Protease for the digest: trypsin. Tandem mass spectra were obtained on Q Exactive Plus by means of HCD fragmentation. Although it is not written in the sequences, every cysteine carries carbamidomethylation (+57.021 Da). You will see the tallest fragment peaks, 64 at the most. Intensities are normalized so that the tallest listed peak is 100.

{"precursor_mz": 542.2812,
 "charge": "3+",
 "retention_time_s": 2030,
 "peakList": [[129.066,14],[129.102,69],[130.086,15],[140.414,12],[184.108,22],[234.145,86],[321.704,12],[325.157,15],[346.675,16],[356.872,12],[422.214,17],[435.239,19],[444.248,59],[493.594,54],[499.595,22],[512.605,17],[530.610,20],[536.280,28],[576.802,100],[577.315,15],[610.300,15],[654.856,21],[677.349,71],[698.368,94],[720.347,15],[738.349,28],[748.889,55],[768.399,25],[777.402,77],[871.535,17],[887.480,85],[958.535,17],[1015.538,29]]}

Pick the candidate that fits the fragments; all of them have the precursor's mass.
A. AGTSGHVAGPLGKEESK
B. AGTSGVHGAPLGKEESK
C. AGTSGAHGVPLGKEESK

The answer is AGTSGVHGAPLGKEESK, option B. b and y ions matched to peaks: 12 for A, 14 for B and 10 for C.

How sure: 0.99
Matched peaks:
b2+ 129.066
y1-H2O+ 129.102
y1-NH3+ 130.086
y2+ 234.145
b8-H2O++ 325.157
y8-H2O++ 435.239
y8++ 444.248
y15+++ 499.595
parent-H2O+++ 536.280
y11++ 576.802
b7+ 610.300
y13++ 654.856
y6+ 677.349
y14++ 698.368
b9-H2O+ 720.347
b9+ 738.349
y15++ 748.889
y16-H2O++ 768.399
y16++ 777.402
y8+ 887.480
y9+ 958.535
y10+ 1015.538